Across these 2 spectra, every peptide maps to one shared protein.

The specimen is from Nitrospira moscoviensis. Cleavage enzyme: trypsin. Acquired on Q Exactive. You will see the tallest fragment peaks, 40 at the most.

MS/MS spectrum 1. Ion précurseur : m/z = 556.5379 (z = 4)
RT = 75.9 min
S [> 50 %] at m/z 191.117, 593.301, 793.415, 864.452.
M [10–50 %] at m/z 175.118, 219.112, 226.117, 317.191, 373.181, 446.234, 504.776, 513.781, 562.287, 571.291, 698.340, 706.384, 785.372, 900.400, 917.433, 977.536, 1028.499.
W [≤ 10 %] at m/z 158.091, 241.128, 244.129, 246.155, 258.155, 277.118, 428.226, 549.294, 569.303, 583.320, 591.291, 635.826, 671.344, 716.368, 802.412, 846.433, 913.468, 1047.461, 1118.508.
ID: AFDTRPVESDKLASLFEAAR [0.99]
What each peak is: 158.091 -> y1-NH3; 175.118 -> y1; 191.117 -> a2; 219.112 -> b2; 244.129 -> internal DK; 246.155 -> y2; 258.155 -> internal TR; 277.118 -> internal FE; 317.191 -> y3; 373.181 -> internal DTR; 428.226 -> y4-H2O; 446.234 -> y4; 591.291 -> b5; 593.301 -> y5; 671.344 -> b12-H2O(2+); 706.384 -> y6; 793.415 -> y7; 864.452 -> y8; 977.536 -> y9; 1118.508 -> b10

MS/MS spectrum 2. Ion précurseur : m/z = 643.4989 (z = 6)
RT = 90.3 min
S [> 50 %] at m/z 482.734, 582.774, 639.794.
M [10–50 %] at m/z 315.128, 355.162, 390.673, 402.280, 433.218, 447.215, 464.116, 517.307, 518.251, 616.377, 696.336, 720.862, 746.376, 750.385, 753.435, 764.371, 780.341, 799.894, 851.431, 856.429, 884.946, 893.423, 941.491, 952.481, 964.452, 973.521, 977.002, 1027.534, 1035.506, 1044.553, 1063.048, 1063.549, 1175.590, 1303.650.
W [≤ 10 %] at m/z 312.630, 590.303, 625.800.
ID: HAYHDVGLAAENLVLQATALGLASHQMAGYHVDKVR [0.99]
What each peak is: 312.630 -> b5(2+); 315.128 -> internal AEN; 390.673 -> b7(2+); 402.280 -> y3; 447.215 -> b8(2+); 482.734 -> b9(2+); 517.307 -> y4; 518.251 -> b10(2+); 582.774 -> b11(2+); 590.303 -> y16(3+); 616.377 -> y5; 639.794 -> b12(2+); 696.336 -> b13(2+); 720.862 -> y12(2+); 753.435 -> y6; 764.371 -> y13(2+); 780.341 -> b7; 799.894 -> y14(2+); 856.429 -> y15(2+); 884.946 -> y16(2+); 893.423 -> b8; 941.491 -> y17(2+); 952.481 -> b18(2+); 964.452 -> b9; 973.521 -> y8; 977.002 -> y18(2+); 1027.534 -> y19(2+); 1035.506 -> b10; 1044.553 -> y9; 1063.048 -> y20(2+); 1063.549 -> y20(2+) iso1; 1175.590 -> y10; 1303.650 -> y11

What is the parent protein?
Nitroreductase (NITMOv2_0027, A0A0K2G684).

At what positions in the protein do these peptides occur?
AFDTRPVESDKLASLFEAAR (23-42), HAYHDVGLAAENLVLQATALGLASHQMAGYHVDKVR (104-139).

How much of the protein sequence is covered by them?
56/197 residues (28%).